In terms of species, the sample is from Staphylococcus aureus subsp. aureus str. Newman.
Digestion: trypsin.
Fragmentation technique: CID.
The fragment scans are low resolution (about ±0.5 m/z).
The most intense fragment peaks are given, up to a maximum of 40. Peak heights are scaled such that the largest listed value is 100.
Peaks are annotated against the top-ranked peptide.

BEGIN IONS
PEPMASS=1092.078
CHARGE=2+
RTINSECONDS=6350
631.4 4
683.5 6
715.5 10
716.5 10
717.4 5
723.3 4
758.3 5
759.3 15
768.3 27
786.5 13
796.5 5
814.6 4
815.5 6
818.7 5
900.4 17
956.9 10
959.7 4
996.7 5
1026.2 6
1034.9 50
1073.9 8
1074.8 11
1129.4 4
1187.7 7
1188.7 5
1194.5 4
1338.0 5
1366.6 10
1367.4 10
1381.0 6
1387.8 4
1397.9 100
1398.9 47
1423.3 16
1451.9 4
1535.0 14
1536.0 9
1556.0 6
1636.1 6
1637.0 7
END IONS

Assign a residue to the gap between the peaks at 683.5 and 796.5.
Gap 113.0: leucine or isoleucine (L/I), residue mass 113.1.

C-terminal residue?
Arginine, symbol R.

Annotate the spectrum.
y6 683.5, y7 796.5, y8 959.7, y10 1187.7, y12 1397.9, y13 1535.0, y13(2+) 768.3, y14(2+) 818.7, y15(2+) 900.4, y16(2+) 956.9, y18(2+) 1034.9, b7 786.5, b9 996.7, b12 1387.8, y13-H2O(2+) 759.3, b6-H2O 631.4, y10 isotope 1188.7, y12 isotope 1398.9, y13 isotope 1536.0

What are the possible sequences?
{"DGVIYTHPINNYILNGITR[Label:13C(6)15N(4)]": "99%"}

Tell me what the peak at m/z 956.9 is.
m/z 956.9 is due to y16(2+), that is, the last 16 residues (IYTHPINNYILNGITR), charge 2+.

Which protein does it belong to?
D-alanine aminotransferase (dat, P63511), residues 189 to 207.

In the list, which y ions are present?
y6, y7, y8, y10, y12, y13, y14, y15, y16 and y18.

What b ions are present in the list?
b7, b9 and b12.